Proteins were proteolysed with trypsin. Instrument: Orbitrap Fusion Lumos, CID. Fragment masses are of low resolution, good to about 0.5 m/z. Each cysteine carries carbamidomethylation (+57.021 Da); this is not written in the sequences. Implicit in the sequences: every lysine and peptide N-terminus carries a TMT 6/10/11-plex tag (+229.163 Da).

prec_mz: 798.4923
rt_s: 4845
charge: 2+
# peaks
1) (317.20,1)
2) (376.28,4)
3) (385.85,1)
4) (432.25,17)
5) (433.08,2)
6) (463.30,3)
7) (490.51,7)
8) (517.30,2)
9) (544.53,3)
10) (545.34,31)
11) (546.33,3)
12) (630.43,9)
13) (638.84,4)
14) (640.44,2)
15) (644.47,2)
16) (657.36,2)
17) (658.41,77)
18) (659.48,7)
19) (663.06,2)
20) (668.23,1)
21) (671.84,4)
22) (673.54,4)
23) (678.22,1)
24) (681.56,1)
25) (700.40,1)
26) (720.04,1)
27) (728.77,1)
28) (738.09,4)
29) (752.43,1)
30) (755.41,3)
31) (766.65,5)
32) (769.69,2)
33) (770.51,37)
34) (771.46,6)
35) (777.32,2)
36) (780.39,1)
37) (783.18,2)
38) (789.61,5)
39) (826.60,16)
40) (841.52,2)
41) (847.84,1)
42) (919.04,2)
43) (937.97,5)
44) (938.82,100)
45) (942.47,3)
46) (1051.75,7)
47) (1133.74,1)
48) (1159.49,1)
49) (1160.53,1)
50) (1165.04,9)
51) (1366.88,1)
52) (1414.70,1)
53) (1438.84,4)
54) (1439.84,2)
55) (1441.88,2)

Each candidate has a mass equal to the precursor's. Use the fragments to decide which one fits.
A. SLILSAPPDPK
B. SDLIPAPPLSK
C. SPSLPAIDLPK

The peptide is SDLIPAPPLSK (B).

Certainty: very strong
Interpreted peaks:
- y7, 938.82
- b4, 658.41
- y5, 770.51
- b3, 545.34
- b2, 432.25
- b6, 826.60
- a4, 630.43
- y8, 1051.75
- b4+i, 659.48
- y5+i, 771.46
- precursor-H2O^2, 789.61
- y4, 673.54
- y1, 376.28
- b3+i, 546.33
- y2, 463.30
- b5, 755.41
- y6, 841.52
- b2+i, 433.08
- b9, 1133.74